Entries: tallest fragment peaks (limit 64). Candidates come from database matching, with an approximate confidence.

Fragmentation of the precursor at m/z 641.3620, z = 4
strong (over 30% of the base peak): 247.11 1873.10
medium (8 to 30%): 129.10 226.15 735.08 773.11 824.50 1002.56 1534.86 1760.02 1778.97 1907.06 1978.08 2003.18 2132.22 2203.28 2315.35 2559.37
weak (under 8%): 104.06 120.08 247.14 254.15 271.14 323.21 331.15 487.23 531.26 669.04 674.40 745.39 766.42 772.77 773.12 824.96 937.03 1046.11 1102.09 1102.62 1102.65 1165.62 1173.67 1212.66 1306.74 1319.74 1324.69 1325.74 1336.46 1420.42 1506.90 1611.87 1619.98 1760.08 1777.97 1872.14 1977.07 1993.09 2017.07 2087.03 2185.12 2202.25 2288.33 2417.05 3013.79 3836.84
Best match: PKPPKPVSKMRMATPLLMQALPM
Estimated probability: 0.90
Other possibilities: none
Modified residues: none | Theoretical neutral mass: 2561.4082 Da | Precursor mass error: +4.2 ppm | Share of listed intensity explained: 45% | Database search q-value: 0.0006 | Source protein: HLA class II histocompatibility antigen gamma chain (CD74, P04233) | Protein positions: 98-120 | Taxon: Homo sapiens | Neutral mass: 2561.419 Da | Residues whose order the peaks leave open: P1-K2, P4-L16, P22-M23
Interpreted peaks: 104.06 (M immonium), 226.15 (b2), 247.11 (y2), 323.21 (b3), 331.15 (int. MQA), 735.08 (b20+++), 766.42 (b14-H2O++), 772.77 (b21+++), 937.03 (b17++), 1002.56 (b18++), 1102.09 (b20++), 1760.02 (b16), 1873.10 (b17), 2132.22 (b19), 2203.28 (b20)

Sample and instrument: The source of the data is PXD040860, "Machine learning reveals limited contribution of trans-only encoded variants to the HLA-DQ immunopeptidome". In terms of species, the sample is from Homo sapiens. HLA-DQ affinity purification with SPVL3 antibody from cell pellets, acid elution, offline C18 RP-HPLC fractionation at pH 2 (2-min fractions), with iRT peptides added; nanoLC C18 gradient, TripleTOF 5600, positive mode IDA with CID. Sample details: run type: fraction series; strain: IHW09023; material: HLA-homozygous B lymphoblastoid cells; medium: RPMI with 15% fetal bovine serum and sodium pyruvate; extract: HLA-DQ-bound peptides (SPVL3 antibody affinity eluate); fraction: RP-HPLC fraction 26. Take into account that no protease digestion was applied to these peptides. Run on TripleTOF 5600.